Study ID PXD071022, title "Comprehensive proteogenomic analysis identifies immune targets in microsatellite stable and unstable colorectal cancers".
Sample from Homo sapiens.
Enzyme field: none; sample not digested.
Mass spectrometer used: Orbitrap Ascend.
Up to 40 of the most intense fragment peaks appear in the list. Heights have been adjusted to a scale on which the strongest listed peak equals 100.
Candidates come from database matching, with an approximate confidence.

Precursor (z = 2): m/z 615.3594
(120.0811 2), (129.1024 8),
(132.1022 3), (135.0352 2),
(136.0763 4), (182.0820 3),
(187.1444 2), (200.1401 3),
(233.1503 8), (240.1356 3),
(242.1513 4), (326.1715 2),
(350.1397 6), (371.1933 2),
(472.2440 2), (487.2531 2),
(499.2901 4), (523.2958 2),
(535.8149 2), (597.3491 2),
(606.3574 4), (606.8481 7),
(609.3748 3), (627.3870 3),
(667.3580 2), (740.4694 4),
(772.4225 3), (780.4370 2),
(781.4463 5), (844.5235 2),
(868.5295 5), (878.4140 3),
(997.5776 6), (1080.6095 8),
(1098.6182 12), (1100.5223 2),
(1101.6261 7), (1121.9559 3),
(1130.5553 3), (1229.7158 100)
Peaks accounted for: 132.10 is y1 +L, 233.15 is y2 +T, 844.52 is y7, 1101.63 is y9 +EQ, 627.39 is b5, 740.47 is b6 +L, 868.53 is b7 +Q, 997.58 is b8 +E, 499.29 is b8++, 1098.62 is b9 +T, 472.24 is y4-H2O, 240.14 is b2-H2O, 609.37 is b5-H2O, 1080.61 is b9-H2O, 606.36 is precursor-H2O++, 606.85 is precursor-NH3++, 1229.72 is precursor, 371.19 is int LQE
Best match: KEQKILQETL
Confidence in the match: high, 99%
Elemental formula: C54H96N14O18
Bond coverage: 7 of 9
Protein match: Signal transducer and activator of transcription 2 (STAT2, P52630)
Location: 194-203
Observed mass: 1228.704 Da